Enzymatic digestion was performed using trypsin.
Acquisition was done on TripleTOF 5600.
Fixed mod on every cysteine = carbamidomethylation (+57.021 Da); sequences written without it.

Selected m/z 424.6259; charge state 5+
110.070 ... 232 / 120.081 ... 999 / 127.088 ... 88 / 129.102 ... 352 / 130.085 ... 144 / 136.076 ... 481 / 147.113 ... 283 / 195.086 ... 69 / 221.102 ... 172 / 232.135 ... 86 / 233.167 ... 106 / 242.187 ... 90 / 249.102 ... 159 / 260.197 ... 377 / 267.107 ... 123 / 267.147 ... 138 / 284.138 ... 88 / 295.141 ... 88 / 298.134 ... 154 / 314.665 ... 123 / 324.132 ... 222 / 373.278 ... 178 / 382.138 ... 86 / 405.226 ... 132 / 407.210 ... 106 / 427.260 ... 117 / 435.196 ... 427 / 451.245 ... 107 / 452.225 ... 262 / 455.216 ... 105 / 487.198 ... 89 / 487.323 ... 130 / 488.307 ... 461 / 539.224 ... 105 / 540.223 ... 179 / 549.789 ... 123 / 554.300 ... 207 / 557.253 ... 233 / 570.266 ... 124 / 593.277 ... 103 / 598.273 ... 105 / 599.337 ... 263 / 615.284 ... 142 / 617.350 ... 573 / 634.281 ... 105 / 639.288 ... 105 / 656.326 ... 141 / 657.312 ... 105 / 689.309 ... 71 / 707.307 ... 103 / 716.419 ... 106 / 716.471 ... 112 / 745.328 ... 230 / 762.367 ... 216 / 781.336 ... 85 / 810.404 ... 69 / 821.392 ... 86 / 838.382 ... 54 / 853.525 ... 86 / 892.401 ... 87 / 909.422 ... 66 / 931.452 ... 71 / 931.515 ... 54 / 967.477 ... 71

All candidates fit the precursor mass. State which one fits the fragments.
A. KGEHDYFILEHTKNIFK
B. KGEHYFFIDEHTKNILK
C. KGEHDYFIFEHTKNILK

B

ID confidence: 0.99
Fragment ions:
147.11 y_1
260.20 y_2
373.28 y_3
487.32 y_4
716.47 y_6
853.53 y_7
427.26 y_7++
967.48 y_15++
452.23 b_4
615.28 b_5
762.37 b_6
909.42 b_7
455.22 b_7++
129.10 y_1-H2O
130.09 y_1-NH3
242.19 y_2-H2O
298.13 b_3-NH3
435.20 b_4-NH3
745.33 b_6-NH3
892.40 b_7-NH3
267.11 int. EH
267.15 int. FF-CO
295.14 int. FF
324.13 int. GEH
382.14 int. DEH
110.07 Imm-H
120.08 Imm-F
136.08 Imm-Y